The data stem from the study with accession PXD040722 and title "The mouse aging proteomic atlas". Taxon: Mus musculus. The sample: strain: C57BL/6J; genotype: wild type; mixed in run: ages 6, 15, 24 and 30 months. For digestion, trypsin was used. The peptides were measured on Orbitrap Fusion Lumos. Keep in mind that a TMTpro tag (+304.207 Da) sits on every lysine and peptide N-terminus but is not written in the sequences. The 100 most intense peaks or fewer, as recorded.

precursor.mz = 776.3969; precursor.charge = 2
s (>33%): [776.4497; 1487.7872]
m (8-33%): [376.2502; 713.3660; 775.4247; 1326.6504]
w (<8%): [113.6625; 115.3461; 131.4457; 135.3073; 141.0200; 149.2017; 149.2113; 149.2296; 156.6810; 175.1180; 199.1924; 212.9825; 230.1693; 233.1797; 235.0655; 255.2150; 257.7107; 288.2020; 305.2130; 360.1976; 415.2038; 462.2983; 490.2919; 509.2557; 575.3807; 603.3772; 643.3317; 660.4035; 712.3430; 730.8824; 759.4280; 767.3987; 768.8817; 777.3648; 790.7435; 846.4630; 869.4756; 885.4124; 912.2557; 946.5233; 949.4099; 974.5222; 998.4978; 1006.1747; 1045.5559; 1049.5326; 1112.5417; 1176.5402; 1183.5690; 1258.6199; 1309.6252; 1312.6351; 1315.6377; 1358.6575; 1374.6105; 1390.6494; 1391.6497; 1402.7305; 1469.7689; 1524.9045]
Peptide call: ANIGDAQAM(ox)GQR
How sure: 99%
Mass error: -0.2 ppm
Cleavages seen: 9 of 11
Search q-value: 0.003
Organism: Mus musculus
Neutral mass: 1550.779 Da
Residues whose order the peaks leave open: D5-A6, G10-Q11
Assignments: 175.1180: y_1; 305.2130: intact tag; 360.1976: y_3; 376.2502: b_1; 462.2983: a_2; 490.2919: b_2; 575.3807: a_3; 603.3772: b_3; 660.4035: b_4; 713.3660: y_7-CH4SO; 846.4630: b_6; 885.4124: y_9-CH4SO; 946.5233: a_7; 949.4099: y_9; 974.5222: b_7; 998.4978: y_10-CH4SO; 1045.5559: b_8; 1112.5417: y_11-CH4SO; 1176.5402: y_11